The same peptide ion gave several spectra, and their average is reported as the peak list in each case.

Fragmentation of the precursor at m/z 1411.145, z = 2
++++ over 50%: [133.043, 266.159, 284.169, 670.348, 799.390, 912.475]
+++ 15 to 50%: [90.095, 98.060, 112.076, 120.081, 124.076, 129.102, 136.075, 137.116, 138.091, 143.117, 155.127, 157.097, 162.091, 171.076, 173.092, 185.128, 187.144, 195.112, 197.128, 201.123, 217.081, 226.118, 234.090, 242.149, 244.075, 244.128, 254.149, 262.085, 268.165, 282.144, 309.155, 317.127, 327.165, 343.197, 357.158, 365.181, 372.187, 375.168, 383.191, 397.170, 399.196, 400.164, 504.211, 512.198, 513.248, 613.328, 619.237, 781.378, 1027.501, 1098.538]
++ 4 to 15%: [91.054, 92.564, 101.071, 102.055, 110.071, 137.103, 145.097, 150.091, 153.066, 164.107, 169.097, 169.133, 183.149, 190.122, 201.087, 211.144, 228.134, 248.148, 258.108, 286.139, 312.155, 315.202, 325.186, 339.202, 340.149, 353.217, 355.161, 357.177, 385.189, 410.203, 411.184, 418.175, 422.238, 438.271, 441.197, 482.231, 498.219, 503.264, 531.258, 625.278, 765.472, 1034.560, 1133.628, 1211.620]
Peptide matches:
- GVC[Carbamidomethyl]TLEDLAEQ[Deamidated]GIDDLADIEGLTDEK[Deamidated] (uncertain, 60%)
Fragment annotation: b2 +GV (157.10) | b3 +C[Carbamidomethyl] (317.13) | b4 +T (418.18) | b5 +L (531.26) | b4-H2O (400.16) | b5-H2O (513.25) | a2 (129.10) | a5 (503.26) | imm E (102.06) | imm C(cam) (133.04)

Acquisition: The sample was taken from Escherichia coli. Peptide fragmentation: HCD.